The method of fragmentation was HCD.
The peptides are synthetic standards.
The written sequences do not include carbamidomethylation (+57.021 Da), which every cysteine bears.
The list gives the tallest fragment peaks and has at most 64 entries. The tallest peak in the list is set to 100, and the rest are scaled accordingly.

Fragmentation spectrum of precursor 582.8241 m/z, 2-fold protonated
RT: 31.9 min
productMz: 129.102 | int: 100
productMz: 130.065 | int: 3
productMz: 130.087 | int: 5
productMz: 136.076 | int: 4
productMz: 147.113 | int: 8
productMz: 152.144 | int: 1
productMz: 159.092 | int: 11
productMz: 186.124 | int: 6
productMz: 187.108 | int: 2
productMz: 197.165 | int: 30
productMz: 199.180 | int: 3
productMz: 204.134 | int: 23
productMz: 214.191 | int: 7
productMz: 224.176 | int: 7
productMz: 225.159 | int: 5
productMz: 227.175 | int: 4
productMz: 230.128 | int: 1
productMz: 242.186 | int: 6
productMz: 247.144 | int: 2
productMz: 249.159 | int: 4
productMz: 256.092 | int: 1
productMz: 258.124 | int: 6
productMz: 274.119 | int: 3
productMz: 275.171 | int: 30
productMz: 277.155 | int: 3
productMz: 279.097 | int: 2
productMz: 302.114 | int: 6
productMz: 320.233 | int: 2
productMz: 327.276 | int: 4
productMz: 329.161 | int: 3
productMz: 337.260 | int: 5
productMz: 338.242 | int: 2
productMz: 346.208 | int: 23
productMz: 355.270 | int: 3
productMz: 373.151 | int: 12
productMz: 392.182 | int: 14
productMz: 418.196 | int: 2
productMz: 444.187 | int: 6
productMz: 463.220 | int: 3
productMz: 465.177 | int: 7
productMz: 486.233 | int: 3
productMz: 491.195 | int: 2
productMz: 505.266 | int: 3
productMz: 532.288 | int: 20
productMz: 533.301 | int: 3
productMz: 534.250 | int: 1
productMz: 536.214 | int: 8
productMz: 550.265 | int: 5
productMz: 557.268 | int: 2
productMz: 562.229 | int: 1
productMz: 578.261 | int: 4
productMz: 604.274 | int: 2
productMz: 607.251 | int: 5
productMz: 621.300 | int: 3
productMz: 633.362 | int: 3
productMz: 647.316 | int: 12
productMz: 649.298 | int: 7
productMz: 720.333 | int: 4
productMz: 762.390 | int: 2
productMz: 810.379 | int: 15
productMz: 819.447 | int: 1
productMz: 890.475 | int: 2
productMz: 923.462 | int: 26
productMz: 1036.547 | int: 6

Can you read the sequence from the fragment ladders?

The neutral mass of the precursor (m/z 582.8241, 2+) is 1163.634 Da.

y series read C-terminus first; origin at water plus a proton (19.018):
y1 147.113: +128.095 = K
y2 204.134: +57.021 = G
y3 275.171: +71.037 = A
y4 346.208: +71.037 = A
y5 532.288: +186.080 = W
y6 647.316: +115.028 = D
y7 810.379: +163.063 = Y
y8 923.462: +113.083 = L/I
y9 1036.547: +113.085 = L/I
Whole peptide (MH+) minus the last y ion: 128.09 = K

b series (read from the N-terminus; start 1.007, a proton):
b2 242.186: +241.179 = a gap that could be K + L/I
b3 355.270: +113.084 = L/I
b5 633.362: +278.092 = a gap that could be D + Y, or F + M, or M + M(+15.99)
b6 819.447: +186.085 = W
b7 890.475: +71.028 = A
Step from the last b ion to MH+ less water: 256.16 = a gap that could be K + Q

The peptide assignment is KILYDWAAGK, for which the calculated mass is 1163.634 Da. The steps do not tell L from I, so the letters chosen there are not shown by the ladders.

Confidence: 0.99
Peak assignments: 129.102 -> y1-H2O | 275.171 -> y3 | 923.462 -> y8 | 346.208 -> y4 | 204.134 -> y2 | 532.288 -> y5 | 810.379 -> y7 | 392.182 -> internal LYD | 647.316 -> y6 | 373.151 -> internal DWA | 159.092 -> imm W | 536.214 -> internal YDWA | 147.113 -> y1 | 465.177 -> internal YDW | 214.191 -> a2 | 224.176 -> b2-H2O | 1036.547 -> y9 | 186.124 -> y2-H2O | 302.114 -> internal DW | 444.187 -> internal DWAA | 242.186 -> b2 | 258.124 -> internal WA | 337.260 -> b3-H2O | 130.087 -> y1-NH3 | 225.159 -> b2-NH3 | 327.276 -> a3 | 227.175 -> internal IL | 249.159 -> internal LY-CO | 578.261 -> internal LYDW | 136.076 -> imm Y | 355.270 -> b3 | 199.180 -> internal IL-CO | 633.362 -> b5 | 329.161 -> internal WAA | 274.119 -> internal DW-CO | 505.266 -> internal ILYD | 277.155 -> internal LY | 279.097 -> internal YD | 187.108 -> y2-NH3 | 338.242 -> b3-NH3 | 890.475 -> b7 | 230.128 -> internal WA-CO | 819.447 -> b6